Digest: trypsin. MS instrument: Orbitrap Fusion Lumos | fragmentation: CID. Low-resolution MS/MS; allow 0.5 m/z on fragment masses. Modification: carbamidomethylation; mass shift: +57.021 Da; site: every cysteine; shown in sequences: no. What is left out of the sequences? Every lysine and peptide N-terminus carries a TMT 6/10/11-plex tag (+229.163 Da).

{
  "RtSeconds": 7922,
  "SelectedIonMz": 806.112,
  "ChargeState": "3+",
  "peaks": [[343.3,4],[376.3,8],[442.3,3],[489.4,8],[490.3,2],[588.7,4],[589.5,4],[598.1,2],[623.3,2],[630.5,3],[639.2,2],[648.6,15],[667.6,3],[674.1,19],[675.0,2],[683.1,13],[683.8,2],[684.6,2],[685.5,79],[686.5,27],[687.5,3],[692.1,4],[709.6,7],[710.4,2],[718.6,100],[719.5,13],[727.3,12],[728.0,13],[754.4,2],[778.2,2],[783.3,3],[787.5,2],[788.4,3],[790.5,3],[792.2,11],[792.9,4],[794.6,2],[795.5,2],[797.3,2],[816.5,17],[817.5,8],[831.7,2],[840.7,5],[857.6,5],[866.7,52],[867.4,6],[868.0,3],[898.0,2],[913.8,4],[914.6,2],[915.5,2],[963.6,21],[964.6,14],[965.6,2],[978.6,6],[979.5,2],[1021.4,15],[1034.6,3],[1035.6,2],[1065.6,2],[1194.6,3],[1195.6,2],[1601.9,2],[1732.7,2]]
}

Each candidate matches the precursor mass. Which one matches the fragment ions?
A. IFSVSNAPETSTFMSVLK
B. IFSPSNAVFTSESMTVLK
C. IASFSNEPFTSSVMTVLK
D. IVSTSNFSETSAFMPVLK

(D)
The matched b and y ions number 8 for A, 8 for B, 9 for C and 15 for D.

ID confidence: secure, 99%
Fragment assignments: 718.6 -> b12-H2O 2+; 685.5 -> y4; 866.7 -> b14 2+; 686.5 -> y4 M+1; 963.6 -> y6; 816.5 -> y5; 648.6 -> b10 2+; 1021.4 -> b17 2+; 683.1 -> b11-H2O 2+; 727.3 -> b12 2+; 792.2 -> b13-H2O 2+; 489.4 -> y2; 817.5 -> y5 M+1; 376.3 -> y1; 978.6 -> b7; 857.6 -> b14-H2O 2+; 343.3 -> b1; 442.3 -> b2; 1034.6 -> y7; 1194.6 -> b9; 630.5 -> b4; 979.5 -> b7 M+1; 1195.6 -> b9 M+1; 490.3 -> y2 M+1; 1035.6 -> y7 M+1; 1065.6 -> b8